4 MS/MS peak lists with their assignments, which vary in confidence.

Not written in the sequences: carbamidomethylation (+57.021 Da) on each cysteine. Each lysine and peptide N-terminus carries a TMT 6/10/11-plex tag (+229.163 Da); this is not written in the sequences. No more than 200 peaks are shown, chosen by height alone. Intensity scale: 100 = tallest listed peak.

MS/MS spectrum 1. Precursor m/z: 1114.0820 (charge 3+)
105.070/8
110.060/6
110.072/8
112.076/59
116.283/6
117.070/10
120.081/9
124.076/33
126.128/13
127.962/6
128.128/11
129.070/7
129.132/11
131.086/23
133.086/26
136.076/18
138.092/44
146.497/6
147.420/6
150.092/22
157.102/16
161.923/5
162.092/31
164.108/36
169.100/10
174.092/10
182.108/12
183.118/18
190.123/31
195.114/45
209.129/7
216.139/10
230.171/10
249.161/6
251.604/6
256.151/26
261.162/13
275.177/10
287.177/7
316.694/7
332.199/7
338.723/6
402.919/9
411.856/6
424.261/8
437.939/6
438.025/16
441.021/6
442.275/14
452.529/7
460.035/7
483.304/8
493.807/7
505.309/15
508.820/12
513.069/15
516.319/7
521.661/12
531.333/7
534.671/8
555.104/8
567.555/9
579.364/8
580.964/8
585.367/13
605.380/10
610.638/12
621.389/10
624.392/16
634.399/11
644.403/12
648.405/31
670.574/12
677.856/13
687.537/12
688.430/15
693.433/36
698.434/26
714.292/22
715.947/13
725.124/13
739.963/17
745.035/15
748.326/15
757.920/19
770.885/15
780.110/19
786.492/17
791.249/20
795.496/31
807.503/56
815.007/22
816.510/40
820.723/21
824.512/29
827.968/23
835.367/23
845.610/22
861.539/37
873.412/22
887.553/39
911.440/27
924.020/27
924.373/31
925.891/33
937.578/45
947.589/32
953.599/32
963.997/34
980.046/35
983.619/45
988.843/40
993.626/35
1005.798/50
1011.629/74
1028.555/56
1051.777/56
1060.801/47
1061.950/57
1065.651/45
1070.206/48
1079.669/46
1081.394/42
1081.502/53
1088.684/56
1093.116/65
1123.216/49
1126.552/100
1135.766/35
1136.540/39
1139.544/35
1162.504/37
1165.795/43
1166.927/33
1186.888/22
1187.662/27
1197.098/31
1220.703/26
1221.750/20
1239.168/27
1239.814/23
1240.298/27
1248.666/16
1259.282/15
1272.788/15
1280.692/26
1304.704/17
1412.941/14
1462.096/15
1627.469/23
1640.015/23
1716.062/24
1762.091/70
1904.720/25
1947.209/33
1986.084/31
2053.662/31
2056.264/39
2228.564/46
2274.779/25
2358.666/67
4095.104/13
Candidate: unknown

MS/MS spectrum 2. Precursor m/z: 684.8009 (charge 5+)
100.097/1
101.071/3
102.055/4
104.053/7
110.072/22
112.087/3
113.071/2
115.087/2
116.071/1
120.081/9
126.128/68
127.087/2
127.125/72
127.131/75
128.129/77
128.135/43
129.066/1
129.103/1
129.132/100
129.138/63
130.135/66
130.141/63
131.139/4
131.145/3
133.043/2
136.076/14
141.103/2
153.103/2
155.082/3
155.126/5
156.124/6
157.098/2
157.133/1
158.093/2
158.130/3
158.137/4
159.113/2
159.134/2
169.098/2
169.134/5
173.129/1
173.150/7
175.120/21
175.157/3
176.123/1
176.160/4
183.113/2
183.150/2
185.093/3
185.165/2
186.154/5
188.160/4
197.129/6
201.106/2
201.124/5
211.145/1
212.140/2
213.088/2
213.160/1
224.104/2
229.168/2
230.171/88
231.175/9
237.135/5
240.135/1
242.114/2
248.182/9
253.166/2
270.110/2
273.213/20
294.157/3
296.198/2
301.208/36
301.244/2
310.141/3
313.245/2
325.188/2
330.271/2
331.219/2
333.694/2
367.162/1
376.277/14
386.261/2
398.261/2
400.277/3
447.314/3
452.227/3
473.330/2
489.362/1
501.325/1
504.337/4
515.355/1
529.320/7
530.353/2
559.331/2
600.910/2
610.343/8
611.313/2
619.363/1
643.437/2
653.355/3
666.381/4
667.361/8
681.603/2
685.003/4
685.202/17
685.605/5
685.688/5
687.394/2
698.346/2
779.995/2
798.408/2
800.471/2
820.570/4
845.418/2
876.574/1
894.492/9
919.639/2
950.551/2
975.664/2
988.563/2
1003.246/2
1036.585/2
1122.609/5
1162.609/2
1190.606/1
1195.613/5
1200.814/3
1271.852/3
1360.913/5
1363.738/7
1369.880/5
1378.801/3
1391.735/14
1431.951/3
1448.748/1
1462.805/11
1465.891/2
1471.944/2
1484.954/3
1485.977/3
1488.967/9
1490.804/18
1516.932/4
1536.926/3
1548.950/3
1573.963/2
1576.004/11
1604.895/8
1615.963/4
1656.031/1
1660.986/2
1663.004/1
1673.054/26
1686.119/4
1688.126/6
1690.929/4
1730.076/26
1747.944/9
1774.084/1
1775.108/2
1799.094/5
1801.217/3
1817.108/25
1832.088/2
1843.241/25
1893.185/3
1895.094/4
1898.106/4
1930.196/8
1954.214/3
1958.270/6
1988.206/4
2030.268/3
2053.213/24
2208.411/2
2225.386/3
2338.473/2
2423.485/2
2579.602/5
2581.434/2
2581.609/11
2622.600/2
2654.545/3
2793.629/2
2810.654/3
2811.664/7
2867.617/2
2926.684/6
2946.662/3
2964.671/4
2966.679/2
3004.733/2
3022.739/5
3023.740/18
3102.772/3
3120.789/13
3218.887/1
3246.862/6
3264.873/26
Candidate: APPDGMSGPRPVVLSGPSGAGKSTLLKR
Estimated confidence: 99%
Other candidates: n/a
Bonds covered: 16 of 27
Matched peaks: y1+ at 175.120, y8+ at 1360.913, y9+ at 1431.951, y10+ at 1488.967, y11+ at 1576.004, y12+ at 1673.054, y13+ at 1730.076, y14+ at 1817.108, y15+ at 1930.196, y18+ at 2225.386, y22+ at 2622.600, y24+ at 2810.654, y26+ at 3022.739, b1+ at 301.208, b2+ at 398.261, b4+ at 610.343, b5+ at 667.361, b6+ at 798.408, b10+ at 1195.613, b12+ at 1391.735, b13+ at 1490.804, b15+ at 1690.929, b16+ at 1747.944, y1-NH3+ at 158.093, y2-NH3+ at 515.355, y7-H2O++ at 643.437, y10-NH3+ at 1471.944, y11-NH3++ at 779.995, y12-NH3+ at 1656.031, y14-H2O+ at 1799.094, y24-NH3+ at 2793.629, y26-H2O+ at 3004.733, y27-NH3+ at 3102.772, a1+ at 273.213, a12+ at 1363.738, a13+ at 1462.805, internal-SGP-H2O at 224.104, internal-SGP at 242.114, internal-PDG at 270.110, internal-PVV at 296.198, internal-PPD at 310.141, internal-PPDG at 367.162, immonium M at 104.053, immonium R-NH3 at 112.087, whole tag at 230.171, reporter at 126.128, reporter at 127.125, reporter at 127.131, reporter at 128.129, reporter at 128.135, reporter at 129.132, reporter at 129.138, reporter at 130.135, reporter at 130.141, reporter at 131.139, reporter at 131.145, y1+ M+1 at 176.123, whole tag M+1 at 231.175, y24+ M+1 at 2811.664

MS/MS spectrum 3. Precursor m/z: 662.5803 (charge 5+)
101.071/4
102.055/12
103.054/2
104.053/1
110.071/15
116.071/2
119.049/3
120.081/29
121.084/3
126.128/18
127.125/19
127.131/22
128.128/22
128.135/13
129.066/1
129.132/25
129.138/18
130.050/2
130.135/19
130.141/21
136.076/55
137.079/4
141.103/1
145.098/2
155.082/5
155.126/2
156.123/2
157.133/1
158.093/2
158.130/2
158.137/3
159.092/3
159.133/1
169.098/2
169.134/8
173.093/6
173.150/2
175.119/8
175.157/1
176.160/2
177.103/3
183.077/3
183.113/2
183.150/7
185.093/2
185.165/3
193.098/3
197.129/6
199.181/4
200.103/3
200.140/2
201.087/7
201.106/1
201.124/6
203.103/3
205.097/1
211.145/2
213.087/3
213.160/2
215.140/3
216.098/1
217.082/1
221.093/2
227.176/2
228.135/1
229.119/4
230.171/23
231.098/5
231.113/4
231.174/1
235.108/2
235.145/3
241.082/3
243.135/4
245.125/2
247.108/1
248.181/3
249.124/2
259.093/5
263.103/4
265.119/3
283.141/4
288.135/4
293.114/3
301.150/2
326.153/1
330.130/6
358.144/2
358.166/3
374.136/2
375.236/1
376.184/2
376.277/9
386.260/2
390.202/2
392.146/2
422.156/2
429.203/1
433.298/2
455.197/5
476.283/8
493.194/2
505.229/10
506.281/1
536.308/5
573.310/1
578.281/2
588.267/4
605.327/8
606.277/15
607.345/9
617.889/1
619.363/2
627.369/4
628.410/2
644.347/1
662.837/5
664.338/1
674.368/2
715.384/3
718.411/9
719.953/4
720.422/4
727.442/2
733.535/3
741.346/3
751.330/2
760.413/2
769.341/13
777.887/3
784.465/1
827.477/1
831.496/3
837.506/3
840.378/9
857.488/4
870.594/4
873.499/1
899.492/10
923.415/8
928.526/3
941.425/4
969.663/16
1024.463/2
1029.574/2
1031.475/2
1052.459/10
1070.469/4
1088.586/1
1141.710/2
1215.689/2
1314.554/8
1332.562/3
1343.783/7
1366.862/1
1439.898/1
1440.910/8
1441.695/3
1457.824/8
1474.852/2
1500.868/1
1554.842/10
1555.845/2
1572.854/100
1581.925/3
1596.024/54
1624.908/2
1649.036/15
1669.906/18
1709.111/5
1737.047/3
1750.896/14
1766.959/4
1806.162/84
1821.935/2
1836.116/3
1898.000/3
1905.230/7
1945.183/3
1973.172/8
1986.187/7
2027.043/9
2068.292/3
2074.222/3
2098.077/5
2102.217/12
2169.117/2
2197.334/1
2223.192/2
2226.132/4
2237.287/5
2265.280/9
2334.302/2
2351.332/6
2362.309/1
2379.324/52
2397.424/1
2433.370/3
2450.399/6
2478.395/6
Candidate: EFLHHKEKVHEYNVLLETLSR
Estimated confidence: 80%
Other candidates: n/a
Matched peaks: y1+ at 175.119, y3+ at 375.236, y4+ at 476.283, y5+ at 605.327, y6+ at 718.411, y7+ at 831.496, y13+ at 1572.854, b2+ at 506.281, b3+ at 619.363, b8+ at 1737.047, b9+ at 1836.116, b10+ at 1973.172, b11+ at 2102.217, b12+ at 2265.280, b13+ at 2379.324, b14+ at 2478.395, y1-NH3+ at 158.093, y2-NH3+ at 245.125, y13-H2O+ at 1554.842, b13-NH3+ at 2362.309, b16-H2O++ at 1343.783, a10+ at 1945.183, a11+ at 2074.222, a12+ at 2237.287, a13+ at 2351.332, a14+ at 2450.399, immonium E at 102.055, immonium H at 110.071, immonium F at 120.081, immonium Y at 136.076, whole tag at 230.171, reporter at 126.128, reporter at 127.125, reporter at 127.131, reporter at 128.128, reporter at 128.135, reporter at 129.132, reporter at 129.138, reporter at 130.135, reporter at 130.141, immonium F M+1 at 121.084, immonium Y M+1 at 137.079, whole tag M+1 at 231.174, y13-H2O+ M+1 at 1555.845

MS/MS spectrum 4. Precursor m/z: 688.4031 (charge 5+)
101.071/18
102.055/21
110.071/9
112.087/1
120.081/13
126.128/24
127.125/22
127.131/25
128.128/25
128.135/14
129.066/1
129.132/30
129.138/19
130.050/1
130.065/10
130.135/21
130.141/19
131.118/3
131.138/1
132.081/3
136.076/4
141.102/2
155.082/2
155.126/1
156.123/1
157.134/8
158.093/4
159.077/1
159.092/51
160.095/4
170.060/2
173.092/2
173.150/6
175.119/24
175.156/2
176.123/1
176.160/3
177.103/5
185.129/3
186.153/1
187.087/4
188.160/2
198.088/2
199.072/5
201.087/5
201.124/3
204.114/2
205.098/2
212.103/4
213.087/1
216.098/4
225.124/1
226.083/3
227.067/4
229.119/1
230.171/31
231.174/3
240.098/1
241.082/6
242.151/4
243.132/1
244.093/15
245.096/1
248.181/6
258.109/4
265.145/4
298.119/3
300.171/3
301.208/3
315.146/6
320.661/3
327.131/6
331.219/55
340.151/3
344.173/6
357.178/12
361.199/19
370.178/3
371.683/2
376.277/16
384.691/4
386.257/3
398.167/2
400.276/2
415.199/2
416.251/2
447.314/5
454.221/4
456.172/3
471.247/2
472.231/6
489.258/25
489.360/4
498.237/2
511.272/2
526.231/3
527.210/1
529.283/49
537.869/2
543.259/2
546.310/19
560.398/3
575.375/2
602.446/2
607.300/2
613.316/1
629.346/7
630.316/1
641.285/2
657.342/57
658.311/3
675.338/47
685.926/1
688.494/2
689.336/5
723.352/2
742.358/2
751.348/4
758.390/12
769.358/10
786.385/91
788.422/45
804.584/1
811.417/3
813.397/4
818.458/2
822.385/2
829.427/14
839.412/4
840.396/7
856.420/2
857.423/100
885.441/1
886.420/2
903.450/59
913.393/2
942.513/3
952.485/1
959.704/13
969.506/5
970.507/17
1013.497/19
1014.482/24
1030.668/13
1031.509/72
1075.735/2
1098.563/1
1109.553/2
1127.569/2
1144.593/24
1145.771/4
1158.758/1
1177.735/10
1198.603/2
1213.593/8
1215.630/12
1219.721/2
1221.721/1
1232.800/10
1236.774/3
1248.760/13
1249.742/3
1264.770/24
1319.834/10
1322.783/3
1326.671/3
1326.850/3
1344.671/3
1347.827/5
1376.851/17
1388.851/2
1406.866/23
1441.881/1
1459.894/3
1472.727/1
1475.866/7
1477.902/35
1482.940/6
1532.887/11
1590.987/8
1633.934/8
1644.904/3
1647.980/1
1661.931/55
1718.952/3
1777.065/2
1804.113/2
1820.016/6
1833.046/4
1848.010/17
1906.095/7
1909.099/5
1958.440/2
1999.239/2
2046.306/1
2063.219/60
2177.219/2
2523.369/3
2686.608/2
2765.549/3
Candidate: AVSSVKFSPNGEWLASSSADKLIK
Estimated confidence: 99%
Other candidates: n/a
Bonds covered: 19 of 23
Organism: Homo sapiens
Matched peaks: y1+ at 376.277, y2+ at 489.360, y3+ at 602.446, y4+ at 959.704, y5++ at 537.869, y6+ at 1145.771, y7+ at 1232.800, y8+ at 1319.834, y9+ at 1406.866, y10+ at 1477.902, y11+ at 1590.987, y12+ at 1777.065, y13+ at 1906.095, b1+ at 301.208, b2+ at 400.276, b6+ at 1030.668, b7+ at 1177.735, b8+ at 1264.770, b10+ at 1475.866, b11+ at 1532.887, b12+ at 1661.931, b13+ at 1848.010, y9-H2O+ at 1388.851, y10-H2O+ at 1459.894, b12-NH3+ at 1644.904, a8+ at 1236.774, a12+ at 1633.934, a13+ at 1820.016, internal-PNGE at 398.167, immonium E at 102.055, immonium F at 120.081, immonium W at 159.092, whole tag at 230.171, reporter at 126.128, reporter at 127.125, reporter at 127.131, reporter at 128.128, reporter at 128.135, reporter at 129.132, reporter at 129.138, reporter at 130.135, reporter at 130.141, reporter at 131.138, immonium W M+1 at 160.095, whole tag M+1 at 231.174

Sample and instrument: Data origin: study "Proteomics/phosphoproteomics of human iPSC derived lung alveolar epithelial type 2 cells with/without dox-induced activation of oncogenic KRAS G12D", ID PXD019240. Material from Homo sapiens was analysed. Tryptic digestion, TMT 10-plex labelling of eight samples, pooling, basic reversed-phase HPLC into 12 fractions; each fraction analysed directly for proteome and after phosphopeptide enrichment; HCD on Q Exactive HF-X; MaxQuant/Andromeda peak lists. The enzyme used for digestion was trypsin. Instrument for these spectra: Q Exactive HF-X. The peak lists were processed by MaxQuant, which moves fragments of known charge to their 1+ m/z.